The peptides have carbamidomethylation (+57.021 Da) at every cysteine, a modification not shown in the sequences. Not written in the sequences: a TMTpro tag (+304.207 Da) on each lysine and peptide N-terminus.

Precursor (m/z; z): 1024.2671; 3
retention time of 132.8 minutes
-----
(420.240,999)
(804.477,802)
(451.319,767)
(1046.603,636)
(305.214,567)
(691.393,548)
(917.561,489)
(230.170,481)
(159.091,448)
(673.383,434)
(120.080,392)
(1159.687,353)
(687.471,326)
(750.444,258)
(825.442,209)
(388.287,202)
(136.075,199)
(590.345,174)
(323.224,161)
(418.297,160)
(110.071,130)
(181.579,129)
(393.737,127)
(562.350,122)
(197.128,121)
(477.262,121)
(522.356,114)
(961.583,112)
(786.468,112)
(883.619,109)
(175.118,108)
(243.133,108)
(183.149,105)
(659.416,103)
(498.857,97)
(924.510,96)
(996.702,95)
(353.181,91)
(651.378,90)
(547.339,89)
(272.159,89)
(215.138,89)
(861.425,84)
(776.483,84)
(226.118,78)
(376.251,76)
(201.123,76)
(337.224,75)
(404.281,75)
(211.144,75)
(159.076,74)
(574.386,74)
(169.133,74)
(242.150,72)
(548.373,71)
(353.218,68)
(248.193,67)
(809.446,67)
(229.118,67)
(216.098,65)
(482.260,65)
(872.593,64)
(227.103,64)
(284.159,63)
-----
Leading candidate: N[Deamidated]GLTLIELWEGLTVDDIKK
Estimated confidence: firm, 99%
Mods: deamidation on N1; Chemical formula: C122[13C]21H235N25[15N]6O41; Calculated mass: 3069.7783 Da; Precursor error: +0.4 ppm; Intensity explained: 60%; Backbone bonds with an ion: 11 of 18; Organism: Mus musculus; Residues the ladder does not order: W9-D16
Annotated peaks:
159.091: imm W
197.128: int. LT-H2O
201.123: int. TV
215.138: int. LT
229.118: int. DI
243.133: int. IE
272.159: int. GLT
305.214: tag ion
420.240: b_1
451.319: y_1
477.262: b_2
498.857: y_3²⁺
562.350: a_3
590.345: b_3
673.383: b_4-H2O
691.393: b_4
776.483: a_5
786.468: b_5-H2O
804.477: b_5
883.619: y_2
917.561: b_6
996.702: y_3
1046.603: b_7
1159.687: b_8

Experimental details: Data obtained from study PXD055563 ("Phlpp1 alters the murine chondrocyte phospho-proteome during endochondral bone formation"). Sampled organism(s): Mus musculus. Conditions of this sample: material: chondrocytes; extract: total protein (unenriched); fraction: 12. Digested with trypsin. For these measurements the instrument was Orbitrap Fusion Lumos.